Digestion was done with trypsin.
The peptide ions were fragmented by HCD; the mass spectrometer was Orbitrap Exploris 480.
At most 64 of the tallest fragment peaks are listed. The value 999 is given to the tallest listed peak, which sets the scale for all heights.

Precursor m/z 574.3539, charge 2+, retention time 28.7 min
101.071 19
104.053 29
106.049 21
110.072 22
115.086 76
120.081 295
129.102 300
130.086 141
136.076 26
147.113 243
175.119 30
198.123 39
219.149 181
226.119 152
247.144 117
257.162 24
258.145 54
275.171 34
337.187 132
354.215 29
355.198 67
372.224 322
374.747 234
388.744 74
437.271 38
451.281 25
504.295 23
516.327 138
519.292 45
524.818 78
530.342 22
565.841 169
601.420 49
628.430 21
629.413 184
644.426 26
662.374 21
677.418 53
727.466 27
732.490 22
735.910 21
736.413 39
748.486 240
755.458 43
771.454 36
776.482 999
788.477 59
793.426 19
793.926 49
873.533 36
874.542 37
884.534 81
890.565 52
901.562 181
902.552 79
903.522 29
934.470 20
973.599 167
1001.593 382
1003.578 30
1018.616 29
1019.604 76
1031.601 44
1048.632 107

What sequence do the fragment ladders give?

A neutral mass of 1146.693 Da follows from the precursor at m/z 574.3539 with charge 2+.

y series, read from the C-terminus, starting from water plus a proton (19.018):
y1 147.113: +128.095 = K
y2 275.171: +128.058 = Q
y3 372.224: +97.053 = P
y4 519.292: +147.068 = F
y6 788.477: +269.185 = possibly L/I + R (order not shown)
y7 901.562: +113.085 = L/I
y8 1048.632: +147.070 = F
MH+ minus the last y ion: 99.07 = V

b ladder, starting at 1.007 for a proton, read from the N-terminus:
b2 247.144: +246.137 = possibly F + V (order not shown)
b4 516.327: +269.183 = possibly L/I + R (order not shown)
b5 629.413: +113.086 = L/I
b6 776.482: +147.069 = F
b7 873.533: +97.051 = P
b8 1001.593: +128.060 = Q
From the last b ion up to MH+ less water: 128.10 = K

The complement of y 788.477 lies 156.10 from b 516.327: R

The peptide that matches is VFIRIFPQK, with a calculated mass of 1146.691 Da. Note that the steps do not separate L from I.

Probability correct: 99%
Fragment ions:
- 147.113: y1
- 275.171: y2
- 372.224: y3
- 519.292: y4
- 788.477: y6
- 901.562: y7
- 451.281: y7^2
- 1048.632: y8
- 524.818: y8^2
- 247.144: b2
- 516.327: b4
- 629.413: b5
- 776.482: b6
- 388.744: b6^2
- 873.533: b7
- 437.271: b7^2
- 1001.593: b8
- 129.102: y1-H2O
- 130.086: y1-NH3
- 257.162: y2-H2O
- 258.145: y2-NH3
- 354.215: y3-H2O
- 355.198: y3-NH3
- 771.454: y6-NH3
- 884.534: y7-NH3
- 1031.601: y8-NH3
- 219.149: a2
- 601.420: a5
- 748.486: a6
- 973.599: a8
- 565.841: p-NH3^2
- 198.123: int. PQ-CO
- 226.119: int. PQ
- 530.342: int. FIRI
- 101.071: Imm-Q
- 120.081: Imm-F
- 874.542: b7 isotope